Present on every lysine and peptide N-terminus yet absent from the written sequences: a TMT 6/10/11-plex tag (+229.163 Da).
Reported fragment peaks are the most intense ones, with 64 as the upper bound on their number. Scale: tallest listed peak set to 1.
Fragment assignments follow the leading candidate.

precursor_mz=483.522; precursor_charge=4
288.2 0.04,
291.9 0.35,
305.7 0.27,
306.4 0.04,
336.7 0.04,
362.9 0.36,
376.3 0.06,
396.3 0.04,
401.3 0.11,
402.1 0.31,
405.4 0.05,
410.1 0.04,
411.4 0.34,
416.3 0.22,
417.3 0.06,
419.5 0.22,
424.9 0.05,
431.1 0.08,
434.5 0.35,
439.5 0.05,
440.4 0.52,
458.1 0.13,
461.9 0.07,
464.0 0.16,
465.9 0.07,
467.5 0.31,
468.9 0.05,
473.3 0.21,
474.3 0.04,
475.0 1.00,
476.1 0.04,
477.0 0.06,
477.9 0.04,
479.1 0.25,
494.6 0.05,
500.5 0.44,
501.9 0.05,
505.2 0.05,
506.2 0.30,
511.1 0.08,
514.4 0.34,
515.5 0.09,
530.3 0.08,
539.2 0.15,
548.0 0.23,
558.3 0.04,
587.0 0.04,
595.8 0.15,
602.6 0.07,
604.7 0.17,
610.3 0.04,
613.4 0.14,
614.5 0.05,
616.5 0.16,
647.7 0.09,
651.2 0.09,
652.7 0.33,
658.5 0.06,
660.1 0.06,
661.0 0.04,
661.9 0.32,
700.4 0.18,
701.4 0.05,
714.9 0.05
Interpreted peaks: 288.2 = y2, 401.3 = y3, 514.4 = y4, 613.4 = y5, 604.7 = y10 2+, 661.9 = y11 2+, 506.2 = y13 3+, 416.3 = b2, 473.3 = b3, 610.3 = b4, 305.7 = b4 2+, 362.9 = b5 2+, 616.5 = b9 2+, 411.4 = b9 3+, 440.4 = b10 3+, 511.1 = b12 3+, 419.5 = y7 2+ or b6 2+, 548.0 = y9 2+ or b8 2+, 700.4 = y6 or b11-H2O 2+, 479.1 = precursor-H2O 4+, 417.3 = b2 isotope, 474.3 = b3 isotope, 515.5 = y4 isotope, 614.5 = y5 isotope
Best candidate: GEGHNLQEHSVILIR
Match probability: 99%
PTMs: only the fixed ones
Calculated mass: 1930.0587 Da
Explained intensity: 47%
Bond coverage: 9 of 14
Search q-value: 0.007
Observed mass: 1930.059 Da
Termini: one end was not made by the enzyme
Residues the ladder does not order: G1-E2, L6-H9, I14-R15

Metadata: For digestion, trypsin was used. Instrument: Orbitrap Fusion Lumos (fragmentation by CID). MS2 resolution: low (0.5 m/z tolerance).